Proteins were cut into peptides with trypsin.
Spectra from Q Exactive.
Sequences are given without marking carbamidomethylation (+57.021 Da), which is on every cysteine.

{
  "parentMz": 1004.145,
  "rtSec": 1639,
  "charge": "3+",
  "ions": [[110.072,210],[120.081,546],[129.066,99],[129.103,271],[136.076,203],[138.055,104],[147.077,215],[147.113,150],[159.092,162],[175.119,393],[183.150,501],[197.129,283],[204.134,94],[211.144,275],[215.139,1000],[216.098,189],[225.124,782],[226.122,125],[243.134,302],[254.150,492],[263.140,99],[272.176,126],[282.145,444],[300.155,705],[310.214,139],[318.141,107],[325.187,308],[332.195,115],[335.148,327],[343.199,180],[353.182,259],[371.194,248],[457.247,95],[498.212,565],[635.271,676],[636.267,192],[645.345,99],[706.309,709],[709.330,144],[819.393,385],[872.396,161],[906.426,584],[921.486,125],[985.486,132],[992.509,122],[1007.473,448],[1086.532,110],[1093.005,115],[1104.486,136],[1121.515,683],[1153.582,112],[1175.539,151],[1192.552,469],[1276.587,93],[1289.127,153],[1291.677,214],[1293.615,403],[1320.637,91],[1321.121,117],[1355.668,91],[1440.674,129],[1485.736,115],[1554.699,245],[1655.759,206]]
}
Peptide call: ELGAPIVM(+15.99)HDYLTGGFTANTSLAHYCR
Reliability: 0.98
Close rivals: nothing close
Modifications: oxidation on M8
Molecular formula: C132H200N36O41S2
Calculated monoisotopic mass: 3009.4113 Da
Intensity explained: 71%
Cleavages seen: 16 of 26
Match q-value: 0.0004
Protein: Ribulose bisphosphate carboxylase large chain (rbcL, A0A0G2QXK2)
Residues: 259-285
Observed mass: 3009.413 Da
Residues the ladder does not order: E1-L2, P5-L12, F16-T17
Marked peaks: y1 (175.119) | y2 (335.148) | y3 (498.212) | y4 (635.271) | y4++ (318.141) | y5 (706.309) | y6 (819.393) | y7 (906.426) | y8 (1007.473) | y9 (1121.515) | y10 (1192.552) | y12 (1440.674) | y14 (1554.699) | y15 (1655.759) | b2 (243.134) | b3 (300.155) | b4 (371.194) | b12 (1355.668) | y9-NH3 (1104.486) | b2-H2O (225.124) | b3-H2O (282.145) | b4-H2O (353.182) | a2 (215.139) | a4 (343.199) | int GA (129.066) | int PI-CO (183.150) | int PI (211.144) | int NT (216.098) | int PIV (310.214) | int PIVM(+15.99) (457.247) | int PIVM(+15.99)HD (709.330) | Imm-H (110.072) | Imm-F (120.081) | Imm-Y (136.076)